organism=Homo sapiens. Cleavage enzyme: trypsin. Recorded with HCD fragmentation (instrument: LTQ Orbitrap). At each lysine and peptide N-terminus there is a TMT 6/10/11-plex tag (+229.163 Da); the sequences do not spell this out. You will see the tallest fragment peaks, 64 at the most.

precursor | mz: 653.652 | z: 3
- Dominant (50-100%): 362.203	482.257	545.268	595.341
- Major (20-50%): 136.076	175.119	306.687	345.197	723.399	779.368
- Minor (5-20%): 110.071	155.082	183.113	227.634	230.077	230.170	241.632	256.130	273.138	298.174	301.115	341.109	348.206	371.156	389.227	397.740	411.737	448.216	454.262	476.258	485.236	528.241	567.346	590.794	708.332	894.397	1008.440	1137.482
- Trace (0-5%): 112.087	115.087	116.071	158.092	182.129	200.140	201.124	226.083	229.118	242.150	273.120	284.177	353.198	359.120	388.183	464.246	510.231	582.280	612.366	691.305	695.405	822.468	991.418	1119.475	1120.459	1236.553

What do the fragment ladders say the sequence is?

Precursor neutral mass is 1957.934 Da (m/z 653.652, charge state 3+).

y ladder from the C-terminus, baseline water + proton = 19.018:
y1 175.119: +156.101 = R
y ion 448.216: +273.097 = a gap, perhaps S + W
y ion 545.268: +97.052 = P
y ion 708.332: +163.064 = Y
y ion 779.368: +71.036 = A
y ion 894.397: +115.029 = D
y ion 1008.440: +114.043 = N
y ion 1137.482: +129.042 = E
y ion 1236.553: +99.071 = V
Last y -> MH+ (whole peptide): 722.39 = unidentified residues

With a proton (1.007) as the starting point, the b ladder from the N-terminus reads:
b1 345.197: +344.190 = D with the terminal +229.16
b2 482.257: +137.060 = H
b3 595.341: +113.084 = L/I
b4 723.399: +128.058 = Q
b5 822.468: +99.069 = V

Result: DHLQVENDAYP<gap 273.097>R, incomplete where a mass is shown. Read L as L or I.

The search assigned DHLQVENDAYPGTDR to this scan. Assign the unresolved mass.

273.097: GTD, 273.096 by calculation
The whole peptide comes to 1957.933 Da, against 1957.934 measured.

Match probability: 0.99
Peak annotations:
mz,ion
110.071,imm(H)
112.087,imm(R-17)
136.076,imm(Y)
155.082,internal-PG
158.092,y1-17
175.119,y1
201.124,internal-VE-28
229.118,internal-VE
230.077,internal-ND
230.170,tag ion
241.632,b2(2+)
242.150,internal-LQ
256.130,internal-PGT
273.120,y2-17
273.138,y5(2+)
298.174,b3(2+)
301.115,internal-NDA
341.109,internal-END-18
345.197,b1
353.198,b4-18(2+)
359.120,internal-END
362.203,b4(2+)
371.156,internal-PGTD
411.737,b5(2+)
448.216,y4
454.262,a2
464.246,b2-18
476.258,b6(2+)
482.257,b2
528.241,y5-17
545.268,y5
567.346,a3
582.280,b8-17(2+)
590.794,b8(2+)
595.341,b3
691.305,y6-17
695.405,a4
708.332,y6
723.399,b4
779.368,y7
822.468,b5
894.397,y8
991.418,y9-17
1008.440,y9
1119.475,y10-18
1120.459,y10-17
1137.482,y10
1236.553,y11